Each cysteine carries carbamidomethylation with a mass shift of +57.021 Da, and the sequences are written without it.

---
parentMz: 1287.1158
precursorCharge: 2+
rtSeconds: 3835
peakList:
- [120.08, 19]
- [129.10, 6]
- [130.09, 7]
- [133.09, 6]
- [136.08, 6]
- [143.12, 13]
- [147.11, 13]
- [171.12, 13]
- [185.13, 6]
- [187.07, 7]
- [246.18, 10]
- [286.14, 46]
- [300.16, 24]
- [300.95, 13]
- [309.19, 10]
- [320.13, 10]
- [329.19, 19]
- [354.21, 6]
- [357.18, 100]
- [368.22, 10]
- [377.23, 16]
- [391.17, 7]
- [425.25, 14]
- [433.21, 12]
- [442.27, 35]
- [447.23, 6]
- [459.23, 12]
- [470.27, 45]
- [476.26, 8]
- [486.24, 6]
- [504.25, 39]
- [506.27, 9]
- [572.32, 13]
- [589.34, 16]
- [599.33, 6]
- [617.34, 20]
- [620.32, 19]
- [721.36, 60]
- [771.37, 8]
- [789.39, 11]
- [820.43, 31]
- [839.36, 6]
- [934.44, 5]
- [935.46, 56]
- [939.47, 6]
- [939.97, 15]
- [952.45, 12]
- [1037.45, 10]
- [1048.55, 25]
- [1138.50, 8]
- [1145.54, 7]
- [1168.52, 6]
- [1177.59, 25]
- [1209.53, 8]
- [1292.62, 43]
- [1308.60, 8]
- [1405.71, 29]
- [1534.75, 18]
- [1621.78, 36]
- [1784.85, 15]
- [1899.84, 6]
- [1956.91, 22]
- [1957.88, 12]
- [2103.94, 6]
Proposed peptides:
- GIDALFGDYSELDEIDVTNEMVK | confident, 99%
Molecular formula: C112H173N25O42S
Matched intensity: 79%
Source protein: ParB/RepB/Spo0J family partition protein (RAK27_13050, A0AAW9K135)
Species: Carnobacterium maltaromaticum
Neutral mass: 2572.217 Da
Stretches of unproven order: G1-I2, G7-D8
Fragment assignments:
ion	m/z
imm. F	120.08
y1-H2O	129.10
y1-NH3	130.09
imm. Y	136.08
a2	143.12
y1	147.11
b2	171.12
int(AL)	185.13
int(DA)	187.07
y2	246.18
b3	286.14
int(IDA)	300.16
int(FGD)	320.13
a4	329.19
b4	357.18
y3	377.23
int(LFGD)	433.21
a5	442.27
int(DALF)	447.23
b5	470.27
y4	506.27
a6	589.34
b6-H2O	599.33
b6	617.34
y5	620.32
y6	721.36
b8-H2O	771.37
b8	789.39
y7	820.43
b9-H2O	934.44
y8	935.46
b9	952.45
y9	1048.55
b11	1168.52
y10	1177.59
y11	1292.62
y12	1405.71
y13	1534.75
y14	1621.78
y15	1784.85
y17	1956.91

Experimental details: Experimental condition: material: bacterial cells; medium: meat simulation medium; time: exponential growth phase. Protease for the digest: trypsin. Fragment spectra were generated by HCD and measured on Q Exactive HF-X.